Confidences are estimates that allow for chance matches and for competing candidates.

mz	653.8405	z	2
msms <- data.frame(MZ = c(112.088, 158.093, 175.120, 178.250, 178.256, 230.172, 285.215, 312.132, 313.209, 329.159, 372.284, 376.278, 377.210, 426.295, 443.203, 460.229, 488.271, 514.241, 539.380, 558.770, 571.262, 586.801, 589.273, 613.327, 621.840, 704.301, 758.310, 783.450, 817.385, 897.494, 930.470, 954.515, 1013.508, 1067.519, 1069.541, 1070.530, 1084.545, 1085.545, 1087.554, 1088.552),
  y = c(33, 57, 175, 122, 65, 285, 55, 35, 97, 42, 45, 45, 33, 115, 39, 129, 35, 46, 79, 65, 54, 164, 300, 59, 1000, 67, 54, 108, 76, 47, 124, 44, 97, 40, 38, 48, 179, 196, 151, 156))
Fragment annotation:
* 175.12 = y1 +R
* 460.23 = y4 +NGN
* 589.27 = y5 +E
* 704.30 = y6 +D
* 817.39 = y7 +L
* 930.47 = y8 +L
* 377.21 = b1 +(tmt)-M(ox)
* 158.09 = y1-NH3
* 329.16 = y3-NH3
* 443.20 = y4-NH3
* 571.26 = y5-H2O
* 426.30 = b2-CH4SO
* 539.38 = b3-CH4SO
* 783.45 = b5-CH4SO
* 897.49 = b6-CH4SO
* 954.52 = b7-CH4SO
* 621.84 = p-CH4SO++
* 112.09 = immonium R-NH3
* 230.17 = intact tag
Best match: (tmt)-M(ox)LLDENGNR [firm]
PTMs: a TMT 6/10/11-plex tag on the N-terminus and oxidation on M1 | Chemical formula: C50[13C]4H92N15[15N]O19S | Matched intensity: 61% | Bond coverage: 6 of 8 | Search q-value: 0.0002 | From protein: Type I phosphodiesterase/nucleotide pyrophosphatase (Dhaf_0625, B8FV45) | Location: 508-516 | Taxon: Desulfitobacterium hafniense | Order not fixed by the main ion series: N6-N8

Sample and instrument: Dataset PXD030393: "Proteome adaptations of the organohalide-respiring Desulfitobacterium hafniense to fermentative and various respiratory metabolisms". Derived from Desulfitobacterium hafniense DCB-2. Conditions of this sample: strain: DCB-2; material: cells; extract: OFF-Gel peptide fraction; fraction: 01. Enzymatic digestion was performed using trypsin. Tandem mass spectra were obtained on Orbitrap Fusion Lumos by means of HCD fragmentation.